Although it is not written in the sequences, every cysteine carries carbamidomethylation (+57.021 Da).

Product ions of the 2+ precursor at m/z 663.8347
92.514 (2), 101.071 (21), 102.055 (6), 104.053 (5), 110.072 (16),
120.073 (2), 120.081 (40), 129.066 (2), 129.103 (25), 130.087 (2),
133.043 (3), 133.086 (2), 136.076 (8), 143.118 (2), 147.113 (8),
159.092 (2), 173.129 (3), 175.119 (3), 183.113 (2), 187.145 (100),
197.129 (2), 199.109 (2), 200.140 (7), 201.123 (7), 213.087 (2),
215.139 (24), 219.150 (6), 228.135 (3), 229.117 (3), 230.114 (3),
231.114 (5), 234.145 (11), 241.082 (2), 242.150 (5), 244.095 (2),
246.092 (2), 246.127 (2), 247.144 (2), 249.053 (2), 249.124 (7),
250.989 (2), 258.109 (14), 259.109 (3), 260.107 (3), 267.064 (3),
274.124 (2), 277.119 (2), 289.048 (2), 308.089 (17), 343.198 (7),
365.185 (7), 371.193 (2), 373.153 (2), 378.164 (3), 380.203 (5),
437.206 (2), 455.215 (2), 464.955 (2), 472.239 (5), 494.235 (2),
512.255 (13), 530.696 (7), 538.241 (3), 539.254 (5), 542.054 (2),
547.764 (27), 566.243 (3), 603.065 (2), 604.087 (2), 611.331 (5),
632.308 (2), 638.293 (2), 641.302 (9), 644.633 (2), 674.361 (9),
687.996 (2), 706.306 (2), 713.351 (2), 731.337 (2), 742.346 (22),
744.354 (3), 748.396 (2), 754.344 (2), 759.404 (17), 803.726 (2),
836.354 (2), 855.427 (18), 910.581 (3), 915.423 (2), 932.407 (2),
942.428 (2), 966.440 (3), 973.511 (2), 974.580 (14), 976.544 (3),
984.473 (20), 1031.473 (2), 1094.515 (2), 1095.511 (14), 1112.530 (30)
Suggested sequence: TIQELTEFMSK (99%)
Calculated mass: 1325.6537 Da | Mass error: +0.9 ppm | Explained intensity: 66% | Bonds covered: 9 of 10 | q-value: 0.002 | Neutral mass: 1325.655 Da
Fragment ions:
| m/z | ion |
|---|---|
| 101.071 | immonium Q |
| 102.055 | immonium E |
| 104.053 | immonium M |
| 120.081 | immonium F |
| 129.103 | y1-H2O |
| 130.087 | y1-NH3 |
| 147.113 | y1 |
| 187.145 | a2 |
| 197.129 | b2-H2O |
| 215.139 | b2 |
| 230.114 | internal QE-CO |
| 234.145 | y2 |
| 242.150 | internal IQ |
| 249.124 | internal EF-CO |
| 258.109 | internal QE |
| 259.109 | internal EF-H2O |
| 277.119 | internal EF |
| 343.198 | b3 |
| 365.185 | y3 |
| 371.193 | internal IQE |
| 378.164 | internal TEF |
| 455.215 | b4-NH3 |
| 472.239 | b4 |
| 512.255 | y4 |
| 547.764 | y9-H2O++ |
| 641.302 | y5 |
| 742.346 | y6 |
| 855.427 | y7 |
| 984.473 | y8 |
| 1094.515 | y9-H2O |
| 1095.511 | y9-NH3 |
| 1112.530 | y9 |

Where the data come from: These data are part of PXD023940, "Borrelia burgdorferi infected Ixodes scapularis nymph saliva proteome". Experimental condition: organism: Ixodes scapularis; material: saliva. The proteins were cleaved with trypsin. Measured on Q Exactive.